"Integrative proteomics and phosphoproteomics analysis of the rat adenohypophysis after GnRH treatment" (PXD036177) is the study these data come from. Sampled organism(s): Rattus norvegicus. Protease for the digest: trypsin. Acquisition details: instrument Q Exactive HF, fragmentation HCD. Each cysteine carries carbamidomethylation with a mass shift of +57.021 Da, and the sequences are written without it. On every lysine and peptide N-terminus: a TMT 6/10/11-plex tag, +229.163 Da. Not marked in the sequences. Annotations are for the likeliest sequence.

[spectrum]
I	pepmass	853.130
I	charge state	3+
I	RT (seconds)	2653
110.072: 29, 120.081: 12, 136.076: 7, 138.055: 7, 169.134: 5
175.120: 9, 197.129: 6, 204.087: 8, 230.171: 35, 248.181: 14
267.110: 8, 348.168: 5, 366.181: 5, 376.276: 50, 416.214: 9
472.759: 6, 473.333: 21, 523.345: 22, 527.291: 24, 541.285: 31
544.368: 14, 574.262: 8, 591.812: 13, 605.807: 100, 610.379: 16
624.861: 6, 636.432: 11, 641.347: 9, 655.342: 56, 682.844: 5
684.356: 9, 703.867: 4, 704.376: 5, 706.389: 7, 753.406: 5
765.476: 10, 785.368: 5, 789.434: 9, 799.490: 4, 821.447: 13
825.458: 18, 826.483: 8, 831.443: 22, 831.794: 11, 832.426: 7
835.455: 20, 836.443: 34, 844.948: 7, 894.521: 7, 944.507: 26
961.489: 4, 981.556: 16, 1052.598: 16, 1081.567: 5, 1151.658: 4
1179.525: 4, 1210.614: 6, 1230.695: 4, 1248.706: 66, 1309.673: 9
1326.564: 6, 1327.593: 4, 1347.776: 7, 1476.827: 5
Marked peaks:
376.276  y1+ +K
523.345  y2+ +F
636.432  y3+ +I
765.476  y4+ +E
894.521  y5+ +E
981.556  y6+ +S
1052.598  y7+ +A
1151.658  y8+ +V
1248.706  y9+ +P
624.861  y9++
1347.776  y10+ +V
1476.827  y11+ +E
684.356  b4+
416.214  b5++ +F
944.507  b6+ +L
472.759  b6++
1081.567  b7+ +H
541.285  b7++
1210.614  b8+ +E
605.807  b8++
1309.673  b9+ +V
655.342  b9++
703.867  b10++ +P
753.406  b11++ +V
832.426  b13++ +AS
961.489  b15++ +EE
1230.695  y9-H2O+
169.134  int(VP-CO)
197.129  int(VP)
267.110  int(HE)
348.168  int(HEV-H2O)
366.181  int(HEV)
110.072  Imm-H
120.081  Imm-F
230.171  whole tag
Possible sequences:
1) STHEFLHEVPVASEEIFK - firm, 99%
Modified residues: only the fixed ones
Chemical formula: C112[13C]8H183N25[15N]2O34
Calculated mass: 2556.3630 Da
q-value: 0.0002
Protein match: Vacuolar protein sorting-associated protein 16 homolog (Vps16, A6HQ90)
Protein positions: 322-339
Protein's organism: Rattus norvegicus
Observed mass: 2556.368 Da